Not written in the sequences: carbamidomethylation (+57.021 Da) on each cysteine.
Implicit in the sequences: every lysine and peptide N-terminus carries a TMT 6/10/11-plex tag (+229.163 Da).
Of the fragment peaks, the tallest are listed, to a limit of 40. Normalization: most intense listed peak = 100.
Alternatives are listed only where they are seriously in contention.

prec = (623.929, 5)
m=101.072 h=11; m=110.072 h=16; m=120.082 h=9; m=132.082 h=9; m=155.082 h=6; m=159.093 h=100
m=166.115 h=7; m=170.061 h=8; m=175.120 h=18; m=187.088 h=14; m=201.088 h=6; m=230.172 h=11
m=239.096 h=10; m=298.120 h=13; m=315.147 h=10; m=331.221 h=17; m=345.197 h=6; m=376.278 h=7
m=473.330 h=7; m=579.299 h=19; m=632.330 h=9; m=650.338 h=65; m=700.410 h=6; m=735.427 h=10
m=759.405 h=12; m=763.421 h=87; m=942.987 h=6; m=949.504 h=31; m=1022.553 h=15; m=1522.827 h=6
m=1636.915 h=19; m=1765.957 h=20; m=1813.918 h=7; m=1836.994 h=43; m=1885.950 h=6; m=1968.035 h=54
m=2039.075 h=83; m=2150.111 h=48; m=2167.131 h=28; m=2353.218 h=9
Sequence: DFSALWQAMAEGKAEATGPLHDRR - 99%
Chemical formula: C131[13C]8H217N37[15N]2O40S
Calculated monoisotopic mass: 3114.6075 Da
Share of listed intensity explained: 87%
Bond coverage: 13 of 23
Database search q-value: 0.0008
Protein: Poly(3-hydroxyalkanoate) polymerase subunit PhaC (phaC, P23608)
Position in protein: 78-101
Taxon: Cupriavidus necator
Neutral mass: 3114.609 Da
Order not shown by the fragments: F2-S3, G12-E15, A16-D22
Ion assignments:
175.120  y1
331.221  y2
166.115  y2++
1022.553  y9
1636.915  y13
1765.957  y14
1836.994  y15
1968.035  y16
2039.075  y17
2167.131  y18
2353.218  y19
345.197  b1
579.299  b3
650.338  b4
763.421  b5
949.504  b6
2150.111  y18-NH3
632.330  b4-H2O
735.427  a5
155.082  int GP
201.088  int AE
315.147  int WQ
101.072  Imm-Q
110.072  Imm-H
120.082  Imm-F
159.093  Imm-W
230.172  whole tag

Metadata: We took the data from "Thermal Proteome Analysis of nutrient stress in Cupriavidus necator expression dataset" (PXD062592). The biological material was derived from Cupriavidus necator H16. Conditions of this sample: strain: H16; material: cells. The protein sample was treated with trypsin for digestion. Instrument of acquisition: Q Exactive. The peak lists were processed by MaxQuant, which moves fragments of known charge to their 1+ m/z.